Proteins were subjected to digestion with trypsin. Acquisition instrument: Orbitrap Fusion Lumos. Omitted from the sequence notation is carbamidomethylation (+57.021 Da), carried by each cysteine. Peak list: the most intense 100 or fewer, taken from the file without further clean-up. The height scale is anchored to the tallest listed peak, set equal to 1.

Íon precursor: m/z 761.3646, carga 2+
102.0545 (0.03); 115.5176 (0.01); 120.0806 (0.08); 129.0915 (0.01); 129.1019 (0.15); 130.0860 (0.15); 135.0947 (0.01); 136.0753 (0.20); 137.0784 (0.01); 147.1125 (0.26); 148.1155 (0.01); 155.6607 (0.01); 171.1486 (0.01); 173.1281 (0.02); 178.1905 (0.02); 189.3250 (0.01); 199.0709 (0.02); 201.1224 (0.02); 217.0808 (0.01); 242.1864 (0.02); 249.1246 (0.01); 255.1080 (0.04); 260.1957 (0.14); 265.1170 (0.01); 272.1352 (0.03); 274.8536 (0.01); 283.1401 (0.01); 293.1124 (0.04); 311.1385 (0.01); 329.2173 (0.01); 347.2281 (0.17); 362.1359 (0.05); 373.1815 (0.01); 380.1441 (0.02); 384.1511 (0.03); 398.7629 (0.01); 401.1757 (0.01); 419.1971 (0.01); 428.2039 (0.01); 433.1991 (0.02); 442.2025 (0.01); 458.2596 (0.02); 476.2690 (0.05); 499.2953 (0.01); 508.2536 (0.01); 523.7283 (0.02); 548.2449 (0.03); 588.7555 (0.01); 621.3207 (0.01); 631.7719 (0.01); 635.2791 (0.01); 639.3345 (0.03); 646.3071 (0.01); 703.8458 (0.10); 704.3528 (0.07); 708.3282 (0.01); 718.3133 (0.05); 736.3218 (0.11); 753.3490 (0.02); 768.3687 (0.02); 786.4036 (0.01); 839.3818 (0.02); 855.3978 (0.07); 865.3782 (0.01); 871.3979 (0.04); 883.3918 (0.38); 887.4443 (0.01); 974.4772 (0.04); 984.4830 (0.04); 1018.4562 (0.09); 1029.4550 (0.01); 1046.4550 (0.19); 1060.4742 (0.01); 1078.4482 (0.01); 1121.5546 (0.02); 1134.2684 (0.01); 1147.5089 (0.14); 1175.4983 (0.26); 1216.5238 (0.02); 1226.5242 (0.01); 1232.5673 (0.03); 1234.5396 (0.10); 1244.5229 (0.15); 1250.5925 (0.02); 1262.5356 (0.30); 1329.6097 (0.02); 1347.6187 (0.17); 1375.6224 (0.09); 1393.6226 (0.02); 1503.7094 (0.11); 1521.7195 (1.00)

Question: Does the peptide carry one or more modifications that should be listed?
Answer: None.

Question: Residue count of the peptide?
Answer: Residues: 12.

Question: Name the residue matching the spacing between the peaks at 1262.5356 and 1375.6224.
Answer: They sit 113.0868 apart, and that matches leucine or isoleucine (L/I) (residue mass 113.0841).

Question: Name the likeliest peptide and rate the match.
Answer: DREFSTFYESLK
Conf.: almost certain

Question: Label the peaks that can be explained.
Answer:
mz,ion
147.1125,y1 +K
260.1957,y2 +L
347.2281,y3 +S
476.2690,y4 +E
639.3345,y5 +Y
786.4036,y6 +F
887.4443,y7 +T
974.4772,y8 +S
1121.5546,y9 +F
1250.5925,y10 +E
703.8458,y11(2+) +R
272.1352,b2 +DR
401.1757,b3 +E
548.2449,b4 +F
635.2791,b5 +S
736.3218,b6 +T
883.3918,b7 +F
442.2025,b7(2+)
1046.4550,b8 +Y
523.7283,b8(2+)
1175.4983,b9 +E
1262.5356,b10 +S
631.7719,b10(2+)
1375.6224,b11 +L
129.1019,y1-H2O
130.0860,y1-NH3
242.1864,y2-H2O
329.2173,y3-H2O
458.2596,y4-H2O
621.3207,y5-H2O
1232.5673,y10-H2O
255.1080,b2-NH3
384.1511,b3-NH3
718.3133,b6-H2O
865.3782,b7-H2O
433.1991,b7-H2O(2+)
1244.5229,b10-H2O
373.1815,a3
708.3282,a6
855.3978,a7
1018.4562,a8
1147.5089,a9
1234.5396,a10
1347.6187,a11
1521.7195,precursor
173.1281,internal-SL-CO
199.0709,internal-ES-H2O
201.1224,internal-SL
217.0808,internal-ES
249.1246,internal-TF
265.1170,internal-YE-CO
293.1124,internal-YE
311.1385,internal-FY
362.1359,internal-YES-H2O
380.1441,internal-YES
102.0545,Imm-E
120.0806,Imm-F
136.0753,Imm-Y
137.0784,Imm-Y+i
148.1155,y1+i
704.3528,y11(2+)+i

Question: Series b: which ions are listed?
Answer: b2, b3, b4, b5, b6, b7, b8, b9, b10 and b11.

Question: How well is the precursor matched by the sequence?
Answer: Calculation gives m/z 761.3646, hence an error of -0.1 ppm.